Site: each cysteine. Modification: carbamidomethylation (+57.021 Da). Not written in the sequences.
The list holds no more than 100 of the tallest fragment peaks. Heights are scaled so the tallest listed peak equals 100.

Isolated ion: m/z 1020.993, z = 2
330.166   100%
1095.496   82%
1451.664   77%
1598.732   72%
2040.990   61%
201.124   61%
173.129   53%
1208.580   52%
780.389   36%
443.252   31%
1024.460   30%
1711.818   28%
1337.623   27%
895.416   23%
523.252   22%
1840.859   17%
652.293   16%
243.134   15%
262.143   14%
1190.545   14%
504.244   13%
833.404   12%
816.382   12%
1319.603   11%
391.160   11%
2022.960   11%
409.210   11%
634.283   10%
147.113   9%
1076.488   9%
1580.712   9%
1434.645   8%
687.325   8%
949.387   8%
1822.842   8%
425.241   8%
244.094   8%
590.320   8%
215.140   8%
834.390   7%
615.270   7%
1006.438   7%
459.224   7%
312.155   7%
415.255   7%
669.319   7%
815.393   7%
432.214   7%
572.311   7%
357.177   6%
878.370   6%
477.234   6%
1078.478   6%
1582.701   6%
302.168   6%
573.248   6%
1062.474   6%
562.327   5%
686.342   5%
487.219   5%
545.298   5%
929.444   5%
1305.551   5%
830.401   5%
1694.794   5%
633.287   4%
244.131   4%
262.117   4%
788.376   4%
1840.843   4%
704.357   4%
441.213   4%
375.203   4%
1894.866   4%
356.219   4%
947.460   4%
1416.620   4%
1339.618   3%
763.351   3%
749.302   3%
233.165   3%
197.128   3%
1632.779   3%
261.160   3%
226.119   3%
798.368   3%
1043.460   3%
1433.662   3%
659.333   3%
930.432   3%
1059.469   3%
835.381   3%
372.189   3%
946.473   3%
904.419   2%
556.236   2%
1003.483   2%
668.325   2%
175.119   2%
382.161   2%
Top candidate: SLELFNEIAEDKENFDK
Match probability: 0.99
Other candidates: nothing close
Modified residues: none; Share of listed intensity explained: 83%; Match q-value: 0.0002; From protein: Histidine kinase/HSP90-like ATPase domain-containing protein (SMACR_04445, A0A8S8ZWW4); Protein positions: 399-415; Observed mass: 2039.971 Da
Annotation: 147.113 y1 | 173.129 a2 | 201.124 b2 | 215.140 LE-CO internal | 233.165 LF-CO internal | 243.134 LE internal | 244.094 NE internal | 244.131 y2-H2O | 261.160 LF internal | 262.117 FN internal | 262.143 y2 | 302.168 a3 | 312.155 b3-H2O | 330.166 b3 | 356.219 LEL internal | 357.177 NEI internal | 372.189 KEN internal | 375.203 LFN internal | 391.160 FNE internal | 409.210 y3 | 415.255 a4 | 425.241 b4-H2O | 443.252 b4 | 487.219 DKEN internal | 504.244 ELFN internal | 523.252 y4 | 562.327 a5 | 572.311 b5-H2O | 590.320 b5 | 634.283 y5-H2O | 652.293 y5 | 669.319 y11++ | 704.357 b6 | 780.389 y6 | 815.393 b7-H2O | 816.382 b7-NH3 | 833.404 b7 | 895.416 y7 | 1024.460 y8 | 1078.478 y9-NH3 | 1095.496 y9 | 1208.580 y10 | 1319.603 y11-H2O | 1337.623 y11 | 1433.662 y12-H2O | 1434.645 y12-NH3 | 1451.664 y12 | 1580.712 y13-H2O | 1598.732 y13 | 1632.779 b14 | 1694.794 y14-NH3 | 1711.818 y14 | 1822.842 y15-H2O | 1840.859 y15 | 1894.866 b16 | 2040.990 prec

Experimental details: Taxon: Sordaria macrospora. Conditions of this sample: material: mycelium; medium: Sordaria Westergaard's medium with 50 nM biotin and 40 mg/L arginine; time: 4 days growth; treatment: biotin boost 10 µM, 30 min; extract: biotin affinity purification (Strep-Tactin). Proteins were proteolysed with trypsin. Instrument = Q Exactive HF. Where isotope peaks gave a fragment's charge, it was converted to its singly charged m/z.